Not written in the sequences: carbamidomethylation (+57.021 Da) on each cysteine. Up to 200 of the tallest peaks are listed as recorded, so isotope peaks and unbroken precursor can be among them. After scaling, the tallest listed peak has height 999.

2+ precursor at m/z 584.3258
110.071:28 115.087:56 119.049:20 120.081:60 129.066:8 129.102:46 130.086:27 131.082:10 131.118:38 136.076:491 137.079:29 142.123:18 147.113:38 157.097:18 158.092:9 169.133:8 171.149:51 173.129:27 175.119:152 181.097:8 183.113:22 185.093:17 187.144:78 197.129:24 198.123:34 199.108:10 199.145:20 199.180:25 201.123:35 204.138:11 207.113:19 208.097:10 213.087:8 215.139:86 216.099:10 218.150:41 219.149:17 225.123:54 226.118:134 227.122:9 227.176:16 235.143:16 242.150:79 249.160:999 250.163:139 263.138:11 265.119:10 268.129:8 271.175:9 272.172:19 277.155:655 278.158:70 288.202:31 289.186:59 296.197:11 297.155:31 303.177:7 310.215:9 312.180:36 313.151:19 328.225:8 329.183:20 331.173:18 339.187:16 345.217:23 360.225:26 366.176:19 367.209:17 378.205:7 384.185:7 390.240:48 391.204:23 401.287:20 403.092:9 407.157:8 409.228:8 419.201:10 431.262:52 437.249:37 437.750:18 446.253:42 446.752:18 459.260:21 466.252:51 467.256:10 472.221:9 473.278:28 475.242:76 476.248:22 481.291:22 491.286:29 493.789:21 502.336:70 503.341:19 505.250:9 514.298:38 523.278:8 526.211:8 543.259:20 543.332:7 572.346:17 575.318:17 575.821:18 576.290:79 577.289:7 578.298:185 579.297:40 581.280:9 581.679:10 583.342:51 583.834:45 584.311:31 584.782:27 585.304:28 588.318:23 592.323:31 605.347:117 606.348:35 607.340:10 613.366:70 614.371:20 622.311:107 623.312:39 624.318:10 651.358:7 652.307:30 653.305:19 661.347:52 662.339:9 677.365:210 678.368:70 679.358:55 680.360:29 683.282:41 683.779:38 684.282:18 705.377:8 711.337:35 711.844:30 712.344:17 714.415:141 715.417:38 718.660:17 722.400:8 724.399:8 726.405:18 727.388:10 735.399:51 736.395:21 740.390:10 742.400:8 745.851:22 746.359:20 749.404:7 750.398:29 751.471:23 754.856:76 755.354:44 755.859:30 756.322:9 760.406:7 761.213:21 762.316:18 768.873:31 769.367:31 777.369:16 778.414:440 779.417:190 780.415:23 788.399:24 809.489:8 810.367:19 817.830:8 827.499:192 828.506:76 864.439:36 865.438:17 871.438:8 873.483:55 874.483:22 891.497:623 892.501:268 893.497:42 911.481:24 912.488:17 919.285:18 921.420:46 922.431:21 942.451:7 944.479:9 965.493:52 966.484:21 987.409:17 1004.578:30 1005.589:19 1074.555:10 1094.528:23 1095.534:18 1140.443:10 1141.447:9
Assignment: YLLTVM(ox)AAAAK
Match confidence: 0.99
Elemental formula: C53H90N12O15S
Calculated monoisotopic mass: 1166.6369 Da
Error: +0.1 ppm
Protein: A disintegrin and metalloproteinase with thrombospondin motifs 4 (ADAMTS4, O75173)
Neutral mass: 1166.637 Da
Order taken from the database: none
Identified fragments: 129.102 y(1)-H2O, 130.086 y(1)-NH3, 136.076 Y immonium, 137.079 Y immonium isotope, 147.113 y(1), 187.144 internal-LT-CO, 197.129 internal-LT-H2O, 199.180 internal-LL-CO, 201.123 y(2)-NH3, 215.139 internal-LT, 218.150 y(2), 227.176 internal-LL, 249.160 a(2), 250.163 a(2) isotope, 271.175 y(3)-H2O, 277.155 b(2), 278.158 b(2) isotope, 289.186 y(3), 310.215 internal-LLT-H2O, 328.225 internal-LLT, 339.187 y(7)^2+, 360.225 y(4), 390.240 b(3), 431.262 y(5), 437.249 y(9)-H2O^2+, 437.750 y(9)-H2O^2+ isotope, 446.253 y(9)^2+, 446.752 y(9)^2+ isotope, 473.278 b(4)-H2O, 491.286 b(4), 493.789 y(10)-H2O^2+, 514.298 y(6)-CH4SO, 572.346 b(5)-H2O, 575.318 p-H2O^2+, 575.821 p-H2O^2+ isotope, 578.298 y(6), 579.297 y(6) isotope, 613.366 y(7)-CH4SO, 614.371 y(7)-CH4SO isotope, 677.365 y(7), 678.368 y(7) isotope, 714.415 y(8)-CH4SO, 715.417 y(8)-CH4SO isotope, 760.406 y(8)-H2O, 778.414 y(8), 779.417 y(8) isotope, 780.415 y(8) 2nd isotope, 827.499 y(9)-CH4SO, 828.506 y(9)-CH4SO isotope, 873.483 y(9)-H2O, 874.483 y(9)-H2O isotope, 891.497 y(9), 892.501 y(9) isotope, 893.497 y(9) 2nd isotope, 1004.578 y(10), 1005.589 y(10) isotope

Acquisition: Sample: Homo sapiens. The digestion used trypsin. Fragmentation = HCD.